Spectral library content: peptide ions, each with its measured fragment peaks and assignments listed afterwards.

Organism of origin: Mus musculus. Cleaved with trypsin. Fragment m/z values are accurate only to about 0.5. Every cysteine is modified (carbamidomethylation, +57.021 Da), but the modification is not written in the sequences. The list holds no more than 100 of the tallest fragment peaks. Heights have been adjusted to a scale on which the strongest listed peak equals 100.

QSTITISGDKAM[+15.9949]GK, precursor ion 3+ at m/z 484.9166
[125.97,11]
[129.09,26] <y(1)-H2O>
[130.07,10]
[142.06,4]
[143.05,7]
[147.10,8] <y(1)>
[153.03,5]
[169.16,4]
[169.96,11]
[171.06,9]
[175.32,5]
[185.01,5]
[187.10,100] <y(2)-NH3>
[188.04,18]
[198.04,6]
[201.18,6]
[204.11,7] <y(2)>
[205.11,5]
[215.17,31]
[216.14,7]
[226.12,6]
[235.33,4]
[255.92,4]
[260.07,7]
[262.04,11]
[267.12,7]
[274.22,6]
[276.60,4]
[281.15,8]
[282.22,9]
[298.23,10]
[299.10,10]
[299.51,5]
[333.12,5]
[340.26,9]
[349.06,9]
[350.10,6]
[358.10,12]
[359.22,4]
[359.85,4]
[363.10,4]
[364.28,6]
[367.08,13]
[368.12,9]
[373.30,10]
[373.74,10]
[385.01,7]
[395.12,9] <b(8) 2+>
[396.42,5]
[401.21,4]
[405.14,14] <y(8) 2+ or y(4)-NH3>
[405.86,5]
[407.48,6]
[412.15,6]
[412.46,4]
[413.12,4]
[422.24,14] <y(4)>
[458.18,9]
[459.39,5]
[462.18,13] <y(9) 2+>
[470.31,5]
[473.30,7]
[477.16,9]
[478.27,5]
[480.69,7]
[495.22,20]
[495.69,4]
[496.27,15]
[508.29,6]
[512.21,8] <y(10) 2+>
[513.21,28] <b(5)-H2O>
[514.25,11]
[519.32,5]
[531.20,4] <b(5)>
[531.61,7]
[542.25,6]
[547.22,6]
[550.30,12] <y(5)>
[551.35,4] <y(5) isotope>
[569.00,9] <y(11) 2+>
[580.17,4]
[608.28,5]
[658.36,8]
[665.33,4] <y(6)>
[681.04,4]
[718.44,4]
[722.28,16] <y(7)>
[745.35,21]
[746.33,15]
[791.28,8]
[808.98,6]
[809.32,46] <y(8)>
[809.68,9]
[810.39,25]
[811.27,6]
[858.47,8]
[859.21,4]
[922.54,7] <y(9)>
[960.56,5]
[961.53,5]
ID confidence: confident

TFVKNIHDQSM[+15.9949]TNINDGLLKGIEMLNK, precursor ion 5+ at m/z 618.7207
[147.09,43] <y(1)>
[183.04,23]
[201.00,24]
[203.10,28]
[216.09,30]
[221.13,100] <a(2)>
[222.17,28]
[226.12,35]
[227.18,30]
[228.02,38]
[230.03,43]
[244.23,37]
[245.04,31]
[249.16,91] <b(2)>
[250.25,24]
[261.20,76] <y(2)>
[286.03,22]
[287.17,21]
[300.05,29]
[348.16,21] <b(3)>
[374.18,24] <y(3)>
[383.18,24]
[402.06,27]
[404.16,52]
[426.28,22]
[428.17,21]
[439.63,24]
[440.37,23]
[448.26,37]
[450.24,31]
[467.76,23]
[469.33,21]
[476.41,28] <b(4)>
[478.47,30] <b(8) 2+>
[488.01,35]
[490.84,31]
[491.76,26]
[496.87,33]
[505.21,62] <y(4)>
[505.63,21]
[515.26,26]
[522.44,31]
[526.11,23]
[535.27,63]
[536.20,23]
[542.24,34] <b(9) 2+>
[576.83,40]
[582.21,22]
[583.34,32]
[585.74,25] <b(10) 2+ or y(16)-H2O 3+>
[593.22,28]
[595.44,25]
[608.38,39]
[608.80,50]
[609.29,29]
[610.34,23]
[611.22,22]
[616.27,94]
[648.32,24]
[651.19,23]
[659.31,51] <b(11) 2+>
[659.72,23]
[660.39,29]
[665.78,32]
[666.32,41]
[672.32,22]
[675.24,21]
[700.72,32]
[701.22,48]
[705.21,25]
[711.24,22]
[714.50,36]
[722.89,63] <y(13) 2+>
[723.34,45]
[727.32,23]
[734.36,22]
[735.03,82]
[744.69,21]
[750.35,21]
[755.38,29]
[758.30,36]
[766.74,33] <b(13) 2+>
[767.37,41]
[767.80,25]
[777.26,24]
[778.40,31]
[786.48,26] <y(7)-H2O>
[790.64,25]
[804.34,74] <y(7)>
[805.38,33] <y(7) isotope>
[872.49,38]
[878.38,58]
[879.47,45]
[933.51,50]
[992.52,35]
[1047.50,22]
[1122.45,24]
[1168.47,22]
[1171.59,21]
[1209.53,22]
ID confidence: confident

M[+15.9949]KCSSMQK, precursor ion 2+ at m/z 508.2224
[101.08,14]
[104.03,13] <immonium M>
[129.03,100] <y(1)-H2O>
[130.10,37]
[139.11,8]
[141.04,9]
[147.05,31] <y(1)>
[156.08,3]
[167.13,4]
[168.04,3]
[175.18,5]
[179.13,3]
[184.17,11]
[185.17,3]
[195.15,4]
[212.11,19]
[213.11,9]
[228.97,3]
[231.10,4]
[236.09,10]
[239.07,5]
[240.15,9]
[241.17,4]
[242.07,4]
[243.03,4]
[248.01,6]
[257.18,9] <y(2)-H2O>
[257.85,5]
[258.19,18] <b(2)-H2O or y(2)-NH3>
[259.09,6]
[259.65,3]
[260.20,5]
[261.97,3]
[275.23,12] <y(2)>
[275.84,3]
[276.20,12] <b(2)>
[277.21,3]
[285.07,5]
[287.91,6]
[300.19,4]
[301.09,3]
[301.96,4]
[317.25,3]
[325.17,3]
[329.83,4]
[335.05,7]
[389.23,3]
[390.15,4]
[390.92,3]
[392.28,5]
[406.17,10] <y(3)>
[408.12,4] <a(3)>
[411.09,4]
[414.27,3]
[416.09,7]
[426.19,4]
[426.77,6]
[435.24,3]
[436.09,5] <b(3)>
[436.54,3]
[445.19,4]
[459.10,3]
[459.48,5]
[465.04,4]
[466.04,5]
[468.19,6]
[468.60,3]
[469.33,4]
[476.24,4]
[476.81,12]
[477.26,6]
[481.64,4]
[493.28,5] <y(4)>
[496.25,4]
[500.71,4]
[576.37,3]
[579.97,4]
[580.28,6] <y(5)>
[581.21,10]
[582.19,9]
[593.22,5] <b(5)-NH3>
[594.17,4]
[613.24,5]
[632.15,4]
[649.15,6]
[666.36,6]
[677.24,4]
[696.10,4]
[716.31,4]
[724.10,6]
[724.40,3]
[725.31,6]
[740.26,28] <y(6)>
[741.34,39] <b(6)>
[742.15,15] <b(6) isotope>
[743.24,10]
[752.24,4]
[760.31,6]
[871.37,5]
[880.48,3]
ID confidence: confident

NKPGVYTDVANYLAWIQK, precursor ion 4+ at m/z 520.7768
[147.01,24] <y(1)>
[155.04,10]
[159.04,29] <immonium W>
[170.11,6]
[171.02,10]
[186.20,13]
[187.06,27]
[188.07,6]
[209.10,13]
[215.06,12] <a(2)>
[217.08,10]
[225.06,7]
[226.12,28] <b(2)-NH3>
[227.18,9]
[230.09,10]
[239.13,6]
[242.11,14]
[243.09,25] <b(2)>
[250.32,8]
[254.12,19]
[257.14,26] <y(2)-H2O>
[258.10,86] <y(2)-NH3>
[259.09,13]
[272.10,8]
[275.10,43] <y(2)>
[275.67,6]
[276.18,6]
[285.23,6]
[325.26,6]
[349.19,6]
[362.19,7]
[371.25,21] <y(3)-NH3>
[372.17,10]
[380.16,12] <b(4)-NH3>
[382.18,10]
[387.10,6]
[388.27,44] <y(3)>
[388.74,6]
[389.26,13]
[390.14,6]
[391.16,6]
[392.25,10]
[400.15,6]
[410.27,8]
[411.19,9]
[417.17,11]
[418.28,7]
[429.23,11]
[434.29,7]
[438.31,8] <b(8) 2+>
[462.33,6]
[471.21,8]
[479.14,23]
[480.27,12]
[487.75,6] <b(9) 2+>
[496.29,35] <b(5)>
[497.10,10] <b(5) isotope>
[497.80,6]
[499.15,6]
[500.34,6]
[506.33,6]
[513.92,7]
[514.81,8]
[518.17,8]
[540.71,14]
[563.35,6]
[566.81,6]
[573.28,6]
[574.33,44] <y(4)>
[574.84,10]
[575.31,16]
[615.32,6]
[630.35,7]
[633.22,12]
[634.41,6]
[645.40,100] <y(5)>
[646.39,41] <y(5) isotope>
[647.24,11]
[660.25,12]
[674.91,6]
[758.44,18] <y(6)>
[759.36,14]
[761.40,10]
[857.38,6] <b(8)-H2O>
[858.35,6]
[875.20,7]
[875.53,9] <b(8)>
[876.43,8]
[917.48,10]
[921.55,7] <y(7)>
[974.44,8] <b(9)>
[975.35,8]
[1035.55,6] <y(8)>
[1045.59,6] <b(10)>
[1046.58,11]
[1081.50,6]
[1106.56,8] <y(9)>
[1141.58,7] <b(11)-H2O>
[1159.57,20] <b(11)>
[1160.60,6] <b(11) isotope>
ID confidence: confident